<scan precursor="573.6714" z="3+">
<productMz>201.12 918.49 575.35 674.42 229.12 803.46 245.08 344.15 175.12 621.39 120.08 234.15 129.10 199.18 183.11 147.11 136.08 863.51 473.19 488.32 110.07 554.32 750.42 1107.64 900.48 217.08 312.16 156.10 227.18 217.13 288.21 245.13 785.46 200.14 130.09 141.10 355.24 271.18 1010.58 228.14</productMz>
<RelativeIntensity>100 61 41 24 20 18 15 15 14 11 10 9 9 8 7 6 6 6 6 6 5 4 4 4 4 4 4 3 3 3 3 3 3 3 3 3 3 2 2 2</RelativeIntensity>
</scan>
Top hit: LLQVASPFLEPHLVR
ID confidence: secure
Mods: none | Chemical formula: C81H131N21O20 | Theoretical neutral mass: 1717.9879 Da | Matched intensity: 21% | Backbone bonds with an ion: 9 of 14 | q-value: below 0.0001 | Taxon: Homo sapiens | Precursor neutral mass: 1717.992 Da
Explained peaks: y1 = 175.12 | y5 = 621.39 | y6 = 750.42 | y7 = 863.51 | y8 = 1010.58 | y9 = 1107.64 | y9²⁺ = 554.32 | y14²⁺ = 803.46 | b2 = 227.18 | b3 = 355.24 | a2 = 199.18 | imm H = 110.07 | imm F = 120.08

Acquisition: Organism of origin: Homo sapiens. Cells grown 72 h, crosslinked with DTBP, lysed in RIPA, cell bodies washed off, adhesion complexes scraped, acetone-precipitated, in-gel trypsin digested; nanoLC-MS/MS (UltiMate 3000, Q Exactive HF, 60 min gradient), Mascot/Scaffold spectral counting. The sample: material: integrin adhesion complexes from keratinocytes; time: 72 h culture; extract: DTBP-crosslinked integrin adhesion complex isolation, in-gel trypsin digestion. Protease for the digest: trypsin. Spectra were acquired on Q Exactive HF.